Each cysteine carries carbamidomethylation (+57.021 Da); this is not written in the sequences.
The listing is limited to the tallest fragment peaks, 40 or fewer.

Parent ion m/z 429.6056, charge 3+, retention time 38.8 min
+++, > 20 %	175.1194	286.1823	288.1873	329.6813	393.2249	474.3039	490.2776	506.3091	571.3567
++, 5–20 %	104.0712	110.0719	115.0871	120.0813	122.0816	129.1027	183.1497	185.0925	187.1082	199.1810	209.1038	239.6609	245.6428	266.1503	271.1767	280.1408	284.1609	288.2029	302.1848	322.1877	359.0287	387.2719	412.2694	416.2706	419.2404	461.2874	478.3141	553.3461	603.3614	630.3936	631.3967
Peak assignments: 175.1194 y1 +R, 288.2029 y2 +L, 387.2719 y3 +V, 474.3039 y4 +S, 571.3567 y5 +P, 286.1823 y5++, 322.1877 b3 +IAH, 393.2249 b4 +A, 506.3091 b5 +L, 603.3614 b6 +P, 302.1848 b6++, 271.1767 y2-NH3, 553.3461 y5-H2O, 478.3141 a5, 185.0925 internal PS, 187.1082 internal SV, 209.1038 internal AH, 266.1503 internal PSV-H2O, 280.1408 internal AHA, 284.1609 internal PSV, 419.2404 internal HALP, 110.0719 imm H
Sequence: IAHALPLPSVLR
P(correct): 99%
Precursor mass error: +6.2 ppm; Bonds covered: 9 of 11; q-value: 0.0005; Measured neutral mass: 1285.795 Da; Order not shown by the fragments: I1-H3

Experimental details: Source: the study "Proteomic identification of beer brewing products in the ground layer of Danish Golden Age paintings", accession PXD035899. Enzymatic digestion was performed using trypsin. The measurements used Q Exactive HF as the mass spectrometer and HCD for fragmentation.